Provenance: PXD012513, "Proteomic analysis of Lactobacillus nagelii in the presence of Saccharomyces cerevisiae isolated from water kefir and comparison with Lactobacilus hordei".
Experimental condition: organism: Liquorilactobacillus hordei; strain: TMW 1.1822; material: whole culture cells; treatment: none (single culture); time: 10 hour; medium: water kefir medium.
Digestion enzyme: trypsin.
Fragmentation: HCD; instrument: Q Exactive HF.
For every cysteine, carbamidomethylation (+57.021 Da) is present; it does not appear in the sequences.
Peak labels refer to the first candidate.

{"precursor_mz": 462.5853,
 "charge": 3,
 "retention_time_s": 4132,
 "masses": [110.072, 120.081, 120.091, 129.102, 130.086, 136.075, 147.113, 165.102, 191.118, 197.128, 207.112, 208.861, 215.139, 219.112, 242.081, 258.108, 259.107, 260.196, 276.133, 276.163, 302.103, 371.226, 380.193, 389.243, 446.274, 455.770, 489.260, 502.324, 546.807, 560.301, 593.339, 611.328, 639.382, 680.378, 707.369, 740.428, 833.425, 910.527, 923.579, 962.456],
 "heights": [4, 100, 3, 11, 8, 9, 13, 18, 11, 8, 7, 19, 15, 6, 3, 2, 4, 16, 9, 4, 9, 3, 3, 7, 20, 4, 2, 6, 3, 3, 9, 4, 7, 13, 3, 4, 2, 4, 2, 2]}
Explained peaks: 147.113 = y1, 260.196 = y2, 389.243 = y3, 502.324 = y4, 639.382 = y5, 740.428 = y6, 910.527 = y8, 455.770 = y8++, 276.133 = b2, 129.102 = y1-H2O, 130.086 = y1-NH3, 371.226 = y3-H2O, 546.807 = y10-H2O++, 259.107 = b2-NH3, 197.128 = LT-H2O internal, 215.139 = LT internal, 258.108 = QE internal, 380.193 = HLE internal, 110.072 = H immonium, 120.081 = F immonium
Rank 1: FQEAGLTHLEIK
Confidence in the match: 99%
Alternatives: none found
Mods: none
Formula: C63H100N16O19
Calculated mass: 1384.7351 Da